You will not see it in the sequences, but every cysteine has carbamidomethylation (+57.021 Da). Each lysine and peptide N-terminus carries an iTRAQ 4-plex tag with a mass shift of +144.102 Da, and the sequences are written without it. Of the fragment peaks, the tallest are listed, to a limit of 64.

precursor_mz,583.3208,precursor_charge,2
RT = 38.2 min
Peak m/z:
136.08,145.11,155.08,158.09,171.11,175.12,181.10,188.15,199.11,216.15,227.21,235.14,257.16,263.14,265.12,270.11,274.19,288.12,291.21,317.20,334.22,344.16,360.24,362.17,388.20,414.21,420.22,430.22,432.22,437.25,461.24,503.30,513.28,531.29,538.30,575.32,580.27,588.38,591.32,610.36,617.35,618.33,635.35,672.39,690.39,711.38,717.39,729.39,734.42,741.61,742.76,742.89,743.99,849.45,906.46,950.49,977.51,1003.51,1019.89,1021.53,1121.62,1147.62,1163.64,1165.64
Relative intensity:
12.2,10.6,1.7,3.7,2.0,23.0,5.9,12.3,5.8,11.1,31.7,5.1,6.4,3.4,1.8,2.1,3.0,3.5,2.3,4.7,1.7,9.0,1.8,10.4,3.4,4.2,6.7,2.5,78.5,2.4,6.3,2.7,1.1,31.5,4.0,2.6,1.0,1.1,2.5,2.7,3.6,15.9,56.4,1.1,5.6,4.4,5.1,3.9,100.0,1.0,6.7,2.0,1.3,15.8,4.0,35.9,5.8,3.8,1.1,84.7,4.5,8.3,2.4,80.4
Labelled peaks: 175.12 = y1 +R, 274.19 = y2 +V, 437.25 = y3 +Y, 538.30 = y4 +T, 635.35 = y5 +P, 734.42 = y6 +V, 849.45 = y7 +D, 950.49 = y8 +T, 216.15 = b1 +A, 317.20 = b2 +T, 432.22 = b3 +D, 531.29 = b4 +V, 729.39 = b6 +PT, 158.09 = y1-17, 257.16 = y2-17, 420.22 = y3-17, 618.33 = y5-17, 717.39 = y6-17, 414.21 = b3-18, 513.28 = b4-18, 711.38 = b6-18, 188.15 = a1, 503.30 = a4, 1165.64 = parent, 171.11 = internal PT-28, 181.10 = internal PT-18, 199.11 = internal PT, 235.14 = internal YV-28, 263.14 = internal YV, 265.12 = internal TY, 344.16 = internal PTY-18, 362.17 = internal PTY, 461.24 = internal VPTY, 136.08 = imm. Y, 145.11 = whole tag
Call: ATDVPTYVR
Confidence: confident, 99%
Competing matches: none close
Modified residues: only the fixed ones
Chemical formula: C49[13C]3H84N13[15N]O16
Explained intensity: 75%
Bond coverage: 8 of 8
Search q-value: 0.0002
Measured neutral mass: 1164.627 Da
Residues the ladder does not order: none

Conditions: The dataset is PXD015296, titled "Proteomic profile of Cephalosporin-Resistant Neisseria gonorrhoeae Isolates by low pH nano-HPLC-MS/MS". Sampled organism(s): Neisseria gonorrhoeae. Recorded for this sample: material: cells; medium: GC agar; time: 20 h growth; extract: whole-cell lysate, tryptic peptides; itraq channels: reference strain ATCC 49226 (114) and three cephalosporin-resistant clinical isolates (115, 116, 117). Protein cleavage by trypsin. The measurements were made on Q Exactive.